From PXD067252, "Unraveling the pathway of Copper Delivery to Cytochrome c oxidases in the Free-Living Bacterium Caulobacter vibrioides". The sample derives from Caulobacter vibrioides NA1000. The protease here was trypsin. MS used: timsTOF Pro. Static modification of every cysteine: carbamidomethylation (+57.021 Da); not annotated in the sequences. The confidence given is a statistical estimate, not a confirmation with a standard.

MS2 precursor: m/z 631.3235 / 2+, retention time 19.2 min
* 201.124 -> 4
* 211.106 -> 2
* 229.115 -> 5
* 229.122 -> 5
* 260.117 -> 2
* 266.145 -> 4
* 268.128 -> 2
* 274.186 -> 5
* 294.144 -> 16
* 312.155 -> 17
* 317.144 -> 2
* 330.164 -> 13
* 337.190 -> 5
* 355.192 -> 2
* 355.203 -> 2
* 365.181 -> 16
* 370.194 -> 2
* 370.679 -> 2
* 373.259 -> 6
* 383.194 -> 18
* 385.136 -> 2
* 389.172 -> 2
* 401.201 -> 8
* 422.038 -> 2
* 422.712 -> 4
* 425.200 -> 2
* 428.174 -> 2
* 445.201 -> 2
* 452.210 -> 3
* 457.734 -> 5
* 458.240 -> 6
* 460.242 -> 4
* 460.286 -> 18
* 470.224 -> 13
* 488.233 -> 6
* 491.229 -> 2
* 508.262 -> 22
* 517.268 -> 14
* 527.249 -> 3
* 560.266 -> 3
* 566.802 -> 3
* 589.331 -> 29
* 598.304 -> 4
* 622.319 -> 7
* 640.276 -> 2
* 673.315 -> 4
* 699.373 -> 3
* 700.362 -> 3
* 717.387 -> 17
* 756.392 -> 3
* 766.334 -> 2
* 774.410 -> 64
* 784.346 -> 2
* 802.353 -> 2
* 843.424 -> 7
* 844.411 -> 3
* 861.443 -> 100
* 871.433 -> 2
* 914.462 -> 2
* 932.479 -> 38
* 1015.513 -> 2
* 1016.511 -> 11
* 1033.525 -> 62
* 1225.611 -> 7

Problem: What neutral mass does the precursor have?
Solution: 1260.632 Da, the result of (m/z minus 1.00728) times 2.

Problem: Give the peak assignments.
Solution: 201.124 -> a2+, 211.106 -> b2-H2O+, 229.115 -> b2+, 274.186 -> y2+, 312.155 -> b3-H2O+, 317.144 -> internal TASG, 330.164 -> b3+, 373.259 -> y3+, 383.194 -> b4-H2O+, 401.201 -> b4+, 422.712 -> y8-NH3++, 457.734 -> y9-H2O++, 458.240 -> y9-H2O++ iso1, 460.242 -> a5+, 460.286 -> y4+, 470.224 -> b5-H2O+, 488.233 -> b5+, 508.262 -> y10-H2O++, 517.268 -> y10++, 527.249 -> b6-H2O+, 566.802 -> y11++, 589.331 -> y5+, 622.319 -> prec-H2O++, 673.315 -> b7+, 699.373 -> y6-H2O+, 700.362 -> y6-NH3+, 717.387 -> y6+, 756.392 -> y7-H2O+, 774.410 -> y7+, 784.346 -> b8-H2O+, 802.353 -> b8+, 843.424 -> y8-H2O+, 844.411 -> y8-NH3+, 861.443 -> y8+, 914.462 -> y9-H2O+, 932.479 -> y9+, 1015.513 -> y10-H2O+, 1016.511 -> y10-NH3+, 1033.525 -> y10+

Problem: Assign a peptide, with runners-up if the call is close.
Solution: EVTASGQESVVR
Confidence: near certain

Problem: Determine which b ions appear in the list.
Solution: b2, b3, b4, b5, b7 and b8.